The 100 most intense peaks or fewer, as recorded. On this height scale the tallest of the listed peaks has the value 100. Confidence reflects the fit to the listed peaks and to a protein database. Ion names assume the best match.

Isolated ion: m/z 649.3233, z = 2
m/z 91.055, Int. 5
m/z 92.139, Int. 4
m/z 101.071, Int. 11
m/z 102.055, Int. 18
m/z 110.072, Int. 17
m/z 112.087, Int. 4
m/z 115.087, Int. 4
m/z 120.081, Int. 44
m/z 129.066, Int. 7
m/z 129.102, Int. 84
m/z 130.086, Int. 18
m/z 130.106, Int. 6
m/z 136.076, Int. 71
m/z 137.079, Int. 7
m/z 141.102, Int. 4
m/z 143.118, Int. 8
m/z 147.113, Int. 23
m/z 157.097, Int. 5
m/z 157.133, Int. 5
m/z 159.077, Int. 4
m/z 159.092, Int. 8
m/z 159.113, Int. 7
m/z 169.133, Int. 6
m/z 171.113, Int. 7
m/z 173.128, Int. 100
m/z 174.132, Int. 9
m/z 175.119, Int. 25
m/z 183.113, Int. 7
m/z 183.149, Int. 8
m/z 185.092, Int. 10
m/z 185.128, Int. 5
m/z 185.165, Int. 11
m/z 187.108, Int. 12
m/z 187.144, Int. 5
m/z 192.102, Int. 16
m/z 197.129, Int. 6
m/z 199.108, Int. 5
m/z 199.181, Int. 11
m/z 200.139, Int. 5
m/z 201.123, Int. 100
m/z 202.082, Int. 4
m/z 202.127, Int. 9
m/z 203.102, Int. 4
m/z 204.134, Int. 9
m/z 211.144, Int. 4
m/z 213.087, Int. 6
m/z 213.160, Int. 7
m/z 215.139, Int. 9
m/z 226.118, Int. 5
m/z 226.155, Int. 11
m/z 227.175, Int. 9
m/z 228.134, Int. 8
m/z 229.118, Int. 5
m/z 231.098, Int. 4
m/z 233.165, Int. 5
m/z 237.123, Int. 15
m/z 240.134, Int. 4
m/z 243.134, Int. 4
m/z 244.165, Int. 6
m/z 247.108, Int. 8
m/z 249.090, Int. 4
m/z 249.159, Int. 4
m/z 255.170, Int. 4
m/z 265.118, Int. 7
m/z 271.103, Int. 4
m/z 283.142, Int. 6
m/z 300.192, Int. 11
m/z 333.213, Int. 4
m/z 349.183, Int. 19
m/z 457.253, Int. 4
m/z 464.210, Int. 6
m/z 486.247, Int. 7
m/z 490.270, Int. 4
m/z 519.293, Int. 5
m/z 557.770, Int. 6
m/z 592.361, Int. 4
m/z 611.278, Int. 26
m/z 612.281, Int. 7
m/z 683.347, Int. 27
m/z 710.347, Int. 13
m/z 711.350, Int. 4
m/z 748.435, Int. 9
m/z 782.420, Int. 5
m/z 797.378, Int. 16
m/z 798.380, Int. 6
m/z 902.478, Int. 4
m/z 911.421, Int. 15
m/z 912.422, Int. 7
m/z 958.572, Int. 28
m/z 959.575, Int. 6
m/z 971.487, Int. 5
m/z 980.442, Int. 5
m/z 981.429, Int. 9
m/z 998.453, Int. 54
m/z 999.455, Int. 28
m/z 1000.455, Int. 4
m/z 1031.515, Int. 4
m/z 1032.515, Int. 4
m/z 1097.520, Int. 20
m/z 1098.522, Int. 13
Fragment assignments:
201.123 → b2
173.128 → a2
998.453 → y9
120.081 → imm. F
999.455 → y9 isotope
611.278 → y5
175.119 → y1
1097.520 → y10
349.183 → y3
797.378 → y7
911.421 → y8
710.347 → y6
1098.522 → y10 isotope
300.192 → b3
174.132 → a2 isotope
202.127 → b2 isotope
981.429 → y9-NH3
612.281 → y5 isotope
912.422 → y8 isotope
183.113 → b2-H2O
464.210 → y4
798.380 → y7 isotope
980.442 → y9-H2O
1000.455 → y9 2nd isotope
112.087 → imm. R-NH3
711.350 → y6 isotope
Plausible peptides:
1) SLVSNSVFDSSR (confidence 0.99)
Mods: none; Chemical formula: C54H88N16O21; Monoisotopic mass: 1296.6310 Da; Precursor mass error: +0.8 ppm; Bonds covered: 9 of 11; Protein match: Adenylosuccinate lyase (purB, B5Y8W3); Position in protein: 331-342; Protein's organism: Coprothermobacter proteolyticus; Precursor neutral mass: 1296.632 Da

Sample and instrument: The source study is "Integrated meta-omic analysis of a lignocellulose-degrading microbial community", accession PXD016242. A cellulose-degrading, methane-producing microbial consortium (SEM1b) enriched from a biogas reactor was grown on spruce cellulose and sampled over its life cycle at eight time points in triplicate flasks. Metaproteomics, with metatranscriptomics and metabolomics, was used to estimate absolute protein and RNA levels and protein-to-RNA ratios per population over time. Recorded for this sample: organism: SEM1b microbial consortium (Ruminiclostridium thermocellum, Coprothermobacter proteolyticus, Methanothermobacter thermautotrophicus and others); material: cells from culture; medium: spruce cellulose medium; time: 23 h. The protease used was trypsin. Data were collected with HCD fragmentation on Q Exactive.